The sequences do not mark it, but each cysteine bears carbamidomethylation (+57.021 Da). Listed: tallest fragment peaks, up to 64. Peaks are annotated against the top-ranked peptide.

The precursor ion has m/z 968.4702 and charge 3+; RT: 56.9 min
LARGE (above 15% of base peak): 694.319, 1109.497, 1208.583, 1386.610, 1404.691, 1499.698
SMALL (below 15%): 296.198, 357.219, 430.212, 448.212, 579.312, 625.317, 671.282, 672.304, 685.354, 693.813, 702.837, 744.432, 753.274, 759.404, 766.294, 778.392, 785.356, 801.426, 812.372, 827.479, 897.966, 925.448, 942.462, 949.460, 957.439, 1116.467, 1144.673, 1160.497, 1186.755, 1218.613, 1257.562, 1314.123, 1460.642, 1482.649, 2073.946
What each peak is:
579.312 y5
778.392 y7 +AQ
949.460 y9 +GN
1109.497 y10 +C
1208.583 y11 +V
1404.691 y13 +PV
702.837 y13²⁺
759.404 y14²⁺ +L
625.317 b5
925.448 b8 +NAD
1257.562 b12
1386.610 b13 +E
693.813 b13²⁺
1499.698 b14 +L
897.966 b17²⁺ +PVV
357.219 y3-H2O
694.319 y13-NH3²⁺
1482.649 b14-NH3
Candidate: IPREENADFGGAELPVVCGNAQGFLDK (probable, 90%)
Modified residues: only the fixed ones; Molecular formula: C126H195N35O42S; Precursor error: -1.1 ppm; Explained intensity: 66%; Cleavages seen: 10 of 26; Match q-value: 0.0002; Taxon: Mus musculus; Precursor neutral mass: 2902.389 Da; Order not shown by the fragments: I1-E5, N6-D8, F9-A12, P15-V16, G19-N20, A21-Q22, G23-K27

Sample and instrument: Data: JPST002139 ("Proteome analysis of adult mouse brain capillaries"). The sample originates from Mus musculus. Brain capillary fractions isolated from single mouse brains and whole brain lysates; trypsin digestion with phase transfer surfactant; nanoLC on TripleTOF, information-dependent acquisition (IDA) and DIA/SWATH for quantification. Sample conditions: time: adult. Proteins were cut into peptides with trypsin. Instrument of acquisition: TripleTOF 5600.